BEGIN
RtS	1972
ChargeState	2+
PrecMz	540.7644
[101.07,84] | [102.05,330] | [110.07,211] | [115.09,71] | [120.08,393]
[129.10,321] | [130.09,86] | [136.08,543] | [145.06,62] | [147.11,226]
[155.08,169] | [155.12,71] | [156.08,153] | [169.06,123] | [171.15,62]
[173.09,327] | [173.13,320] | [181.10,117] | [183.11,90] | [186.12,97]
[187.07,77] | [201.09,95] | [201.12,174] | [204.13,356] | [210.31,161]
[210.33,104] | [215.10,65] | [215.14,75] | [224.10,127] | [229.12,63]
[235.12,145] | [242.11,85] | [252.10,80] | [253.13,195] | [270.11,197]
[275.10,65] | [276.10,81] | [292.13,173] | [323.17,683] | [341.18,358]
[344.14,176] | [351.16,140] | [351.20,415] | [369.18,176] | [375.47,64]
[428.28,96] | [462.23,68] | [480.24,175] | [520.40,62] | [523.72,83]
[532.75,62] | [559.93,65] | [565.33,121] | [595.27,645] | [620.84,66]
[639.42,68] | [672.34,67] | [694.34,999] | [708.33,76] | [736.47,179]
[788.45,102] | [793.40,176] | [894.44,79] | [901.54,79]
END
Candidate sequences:
  EGTVVDEFGK (near certain, 99%)
Modified residues: none
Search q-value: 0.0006
From protein: Actin-interacting protein 1 (LOC116298675, A0A6P8ICY5)
Protein positions: 220-229
Measured neutral mass: 1079.514 Da
Residues the ladder does not order: E1-G2
Fragment annotation:
- y(1) +K, 147.11
- y(2) +G, 204.13
- y(3) +F, 351.20
- y(4) +E, 480.24
- y(5) +D, 595.27
- y(6) +V, 694.34
- y(7) +V, 793.40
- y(8) +T, 894.44
- b(2) +EG, 187.07
- y(1)-H2O, 129.10
- y(1)-NH3, 130.09
- y(2)-H2O, 186.12
- y(4)-H2O, 462.23
- b(2)-H2O, 169.06
- b(3)-H2O, 270.11
- b(4)-H2O, 369.18
- a(1), 102.05
- internal VDE, 344.14
- imm(F), 120.08

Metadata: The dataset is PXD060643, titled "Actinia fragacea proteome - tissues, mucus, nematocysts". Taxonomy: Actinia fragacea. Sample conditions: extract: SDT buffer protein extract, trypsin digest. The enzyme used for digestion was trypsin. Instrument of acquisition: Q Exactive HF.